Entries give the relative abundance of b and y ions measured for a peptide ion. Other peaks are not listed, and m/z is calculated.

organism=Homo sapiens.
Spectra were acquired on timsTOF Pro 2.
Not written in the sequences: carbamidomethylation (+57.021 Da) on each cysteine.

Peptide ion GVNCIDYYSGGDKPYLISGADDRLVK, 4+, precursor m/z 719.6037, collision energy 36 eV
271.140 61 b3
359.265 26 y3
408.732 74 y7++
431.171 32 b4
437.243 79 y8++
480.759 43 y9++
515.366 75 y4
537.301 66 y10++
544.255 35 b5
593.843 58 y11++
630.393 73 y5
723.901 58 y13++
745.420 49 y6
787.949 65 y14++
816.457 12 y7
845.462 49 y15++
873.479 48 y8
873.973 49 y16++
902.484 96 y17++
946.000 12 y18++
960.511 92 y9
1027.531 62 y19++
1073.595 49 y10
1109.063 65 y20++
1166.576 48 y21++
1186.679 12 y11
1223.118 71 y22++
1349.742 100 y12
1446.795 27 y13

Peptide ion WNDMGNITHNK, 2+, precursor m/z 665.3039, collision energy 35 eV
301.130 60 b2
398.215 60 y3
416.156 53 b3
499.262 73 y4
612.346 42 y5
783.411 18 y7
914.451 38 y8
1029.478 100 y9

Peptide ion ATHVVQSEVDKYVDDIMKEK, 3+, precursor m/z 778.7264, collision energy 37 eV
276.155 49 y2
310.151 36 b3
404.250 81 y3
409.219 50 b4
508.288 22 b5
535.291 48 y4
634.831 52 y10++
636.346 24 b6
648.375 14 y5
679.341 11 b12++
692.345 100 y11++
723.378 10 b7
763.402 39 y6
806.400 21 y13++
849.916 93 y14++
852.421 84 b8
878.429 53 y7
913.946 15 y15++
951.489 22 b9
963.480 54 y16++
965.964 63 b17++
977.497 42 y8
1013.014 27 y17++
1066.516 10 b10
1081.544 37 y18++
1140.561 22 y9
1194.611 10 b11
1268.656 26 y10
1383.682 23 y11

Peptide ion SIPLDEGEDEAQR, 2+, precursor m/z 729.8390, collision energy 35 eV
298.176 44 b3
303.178 9 y2
374.215 38 y3
503.257 56 y4
618.284 44 y5
655.330 21 b6
712.351 16 b7
747.327 18 y6
804.348 55 y7
933.391 19 y8
1048.418 100 y9
1161.502 34 y10
1258.555 73 y11

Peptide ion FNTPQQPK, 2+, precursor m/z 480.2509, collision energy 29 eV
244.166 21 y2
262.119 45 b2
363.166 40 b3
372.224 50 y3
500.283 21 y4
588.278 25 b5
597.336 100 y5
698.383 86 y6
812.426 34 y7

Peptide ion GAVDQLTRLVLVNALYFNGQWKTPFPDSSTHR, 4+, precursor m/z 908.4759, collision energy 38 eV
400.188 61 y7++
421.230 83 b8++
477.772 59 b9++
500.258 23 y4
522.249 55 y9++
527.306 49 b10++
572.773 35 y10++
583.848 41 b11++
587.290 54 y5
633.382 45 b12++
690.404 95 b13++
702.317 13 y6
725.922 85 b14++
799.369 61 y7
822.400 100 y14++
841.453 12 b8
879.421 55 y15++
952.956 45 y16++
954.537 60 b9
1034.487 84 y17++
1043.490 29 y9
1053.605 12 b10
1091.029 30 y18++
1126.548 55 y19++
1166.689 16 b11
1183.569 32 y20++
1294.703 15 b23++
1450.838 45 b14

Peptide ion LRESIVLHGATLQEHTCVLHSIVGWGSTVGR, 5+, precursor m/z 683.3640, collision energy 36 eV
331.209 10 y3
432.257 42 y4
474.785 29 b8++
486.267 8 b4
503.296 41 b9++
519.289 44 y5
538.814 85 b10++
576.310 29 y6
589.338 38 b11++
599.351 27 b5
628.331 36 y12++
645.880 68 b12++
684.873 9 y13++
698.420 51 b6
709.909 13 b13++
762.389 20 y7
774.431 30 b14++
811.504 100 b7
819.411 44 y8
864.946 9 y16++
893.484 30 b16++
918.479 48 y9
948.562 8 b8
973.499 10 b17++
1005.584 16 b9
1023.033 9 b18++
1031.563 28 y10
1079.576 16 b19++
1118.595 9 y11
1177.669 24 b11

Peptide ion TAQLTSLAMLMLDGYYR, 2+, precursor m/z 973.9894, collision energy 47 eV
301.151 40 b3
414.235 22 b4
501.246 100 y3
515.282 20 b5
558.267 25 y4
602.314 51 b6
673.294 26 y5
786.378 83 y6
786.436 34 b8
917.419 11 y7
1030.503 36 y8
1030.560 44 b10
1161.543 23 y9
1232.580 43 y10
1345.664 24 y11
1432.696 26 y12
1533.744 43 y13
1646.828 20 y14

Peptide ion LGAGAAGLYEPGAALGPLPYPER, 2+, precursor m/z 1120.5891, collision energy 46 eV
370.208 100 b5
401.214 43 y3
611.351 85 b8
903.457 46 b10
1112.610 22 y10
1183.647 44 y11

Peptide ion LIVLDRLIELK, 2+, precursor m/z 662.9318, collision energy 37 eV
260.197 100 y2
389.239 20 y3
615.408 11 y5
823.540 44 b7
999.620 41 y8
1065.667 24 b9
1098.688 42 y9

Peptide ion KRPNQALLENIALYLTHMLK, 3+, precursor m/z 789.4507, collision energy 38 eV
260.197 15 y2
285.203 100 b2
348.201 31 b6++
391.237 37 y3
404.743 78 b7++
461.285 34 b8++
496.299 8 b4
509.791 7 y8++
525.806 35 b9++
528.296 27 y4
582.828 27 b10++
624.358 16 b5
629.344 34 y5
639.370 77 b11++
674.888 7 b12++
723.395 33 y12++
731.430 40 b13++
742.428 14 y6
808.479 37 b7
869.504 16 b15++
905.491 63 y7
921.563 31 b8
1018.575 37 y8
1050.605 16 b9
1054.078 30 b18++
1089.613 28 y9
1119.625 34 y19++
1164.648 40 b10
1202.697 38 y10
1277.732 25 b11
1316.740 7 y11
1348.770 7 b12
1445.782 25 y12

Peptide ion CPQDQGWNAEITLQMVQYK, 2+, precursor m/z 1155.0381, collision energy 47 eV
438.235 41 y3
501.176 31 b4
537.303 38 y4
629.235 28 b5
668.344 100 y5
686.256 28 b6
872.336 62 b7
1010.534 56 y8
1057.416 42 b9
1437.741 12 y12

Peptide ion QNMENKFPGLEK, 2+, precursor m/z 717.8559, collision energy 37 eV
374.149 100 b3
446.261 49 y4
503.192 75 b4
543.314 94 y5
690.382 53 y6
818.477 80 y7
892.398 88 b7
932.520 59 y8
989.451 43 b8
1046.472 22 b9
1061.563 59 y9
1192.603 57 y10
1288.599 24 b11

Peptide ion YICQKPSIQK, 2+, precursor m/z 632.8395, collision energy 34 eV
275.171 13 y2
277.155 35 b2
388.255 33 y3
437.185 8 b3
475.287 6 y4
565.244 22 b4
572.340 100 y5
700.435 93 y6
790.392 13 b6
828.494 27 y7
988.524 24 y8
990.508 13 b8
1101.609 14 y9
1118.566 6 b9